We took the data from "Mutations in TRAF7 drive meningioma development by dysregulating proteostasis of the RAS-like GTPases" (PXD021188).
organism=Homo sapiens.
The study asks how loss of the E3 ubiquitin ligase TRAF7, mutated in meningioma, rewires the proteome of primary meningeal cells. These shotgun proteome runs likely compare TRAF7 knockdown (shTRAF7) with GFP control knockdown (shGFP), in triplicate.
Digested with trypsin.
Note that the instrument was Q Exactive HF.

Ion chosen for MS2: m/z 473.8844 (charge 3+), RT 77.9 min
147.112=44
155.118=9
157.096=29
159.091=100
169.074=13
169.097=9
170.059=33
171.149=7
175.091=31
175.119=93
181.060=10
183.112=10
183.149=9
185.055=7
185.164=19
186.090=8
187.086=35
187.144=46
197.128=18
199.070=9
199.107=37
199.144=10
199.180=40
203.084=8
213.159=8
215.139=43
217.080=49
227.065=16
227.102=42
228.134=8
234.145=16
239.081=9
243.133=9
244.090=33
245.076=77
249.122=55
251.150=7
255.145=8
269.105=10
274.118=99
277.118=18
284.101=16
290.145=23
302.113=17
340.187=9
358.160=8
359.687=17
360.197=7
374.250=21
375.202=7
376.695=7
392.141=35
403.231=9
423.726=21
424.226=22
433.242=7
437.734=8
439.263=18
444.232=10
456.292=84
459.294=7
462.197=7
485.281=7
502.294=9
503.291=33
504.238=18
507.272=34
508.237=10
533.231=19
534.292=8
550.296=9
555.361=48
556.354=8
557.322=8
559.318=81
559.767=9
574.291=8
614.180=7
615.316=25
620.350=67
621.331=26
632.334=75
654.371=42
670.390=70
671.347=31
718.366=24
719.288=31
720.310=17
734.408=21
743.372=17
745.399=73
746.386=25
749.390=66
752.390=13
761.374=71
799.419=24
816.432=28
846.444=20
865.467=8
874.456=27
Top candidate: DWDELEEEARK (prob. 99%)
PTMs: none
Chemical formula: C60H90N16O24
Precursor error: -0.0 ppm
Bond coverage: 7 of 10
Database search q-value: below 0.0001
Protein: FACT complex subunit SPT16 (SUPT16H, Q9Y5B9)
Location: 989-999
Species: Homo sapiens
Observed mass: 1418.631 Da
Stretches of unproven order: D1-W2, D3-E4, A9-R10
Peak assignments: 147.112 = y1, 159.091 = W immonium, 274.118 = a2, 284.101 = b2-H2O, 302.113 = b2, 358.160 = int DEL, 374.250 = y3, 437.734 = y7²⁺, 485.281 = y4-H2O, 503.291 = y4, 559.767 = y9²⁺, 632.334 = y5, 743.372 = y6-H2O, 761.374 = y6, 874.456 = y7